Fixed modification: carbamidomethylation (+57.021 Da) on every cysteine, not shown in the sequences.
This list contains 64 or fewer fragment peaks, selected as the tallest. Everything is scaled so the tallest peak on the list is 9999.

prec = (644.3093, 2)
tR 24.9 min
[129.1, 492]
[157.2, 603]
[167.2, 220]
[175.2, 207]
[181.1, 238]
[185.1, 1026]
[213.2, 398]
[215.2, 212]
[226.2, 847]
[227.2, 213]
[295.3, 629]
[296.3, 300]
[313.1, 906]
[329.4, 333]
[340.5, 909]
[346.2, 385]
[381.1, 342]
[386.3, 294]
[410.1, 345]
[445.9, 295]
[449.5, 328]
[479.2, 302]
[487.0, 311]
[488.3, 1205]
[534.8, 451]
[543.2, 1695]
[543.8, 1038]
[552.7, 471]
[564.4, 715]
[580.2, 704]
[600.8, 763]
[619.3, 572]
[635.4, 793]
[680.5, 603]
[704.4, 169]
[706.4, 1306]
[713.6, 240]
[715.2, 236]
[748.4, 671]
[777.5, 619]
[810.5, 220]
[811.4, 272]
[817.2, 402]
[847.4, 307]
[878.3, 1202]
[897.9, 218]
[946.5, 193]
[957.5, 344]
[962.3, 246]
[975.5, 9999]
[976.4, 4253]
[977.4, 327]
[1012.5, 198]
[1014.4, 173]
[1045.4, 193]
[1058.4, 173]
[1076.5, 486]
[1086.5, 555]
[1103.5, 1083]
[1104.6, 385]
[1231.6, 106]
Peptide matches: {"SPQPTASCLNGR": "99%"}
Elemental formula: C51H86N18O19S | Calculated mass: 1286.6037 Da | Error: +0.2 ppm | Intensity explained: 67% | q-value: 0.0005 | Protein: Endosome/lysosome-associated apoptosis and autophagy regulator family member 2 isoform X1 (elapor2b, A0A8M2BBU3) | Residues: 788-799 | Neutral mass: 1286.604 Da | Order not shown by the fragments: C8-L9, N10-G11
Ion assignments:
167.2 → b2-H2O
175.2 → y1
185.1 → b2
295.3 → b3-H2O
313.1 → b3
346.2 → y3
410.1 → b4
488.3 → y9(2+)
543.2 → y10-H2O(2+)
564.4 → b6-H2O
600.8 → y11(2+)
619.3 → y5
635.4 → precursor-H2O(2+)
706.4 → y6
777.5 → y7
811.4 → b8-H2O
878.3 → y8
957.5 → y9-H2O
975.5 → y9
976.4 → y9 13C
1086.5 → y10-NH3
1103.5 → y10
1104.6 → y10 13C

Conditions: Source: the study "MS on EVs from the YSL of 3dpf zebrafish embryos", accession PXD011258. Sample species: Danio rerio. Recorded for this sample: material: extracellular vesicles. The protein sample was treated with trypsin for digestion. Acquisition: HCD on LTQ Orbitrap. Low-resolution MS/MS; allow 0.5 m/z on fragment masses.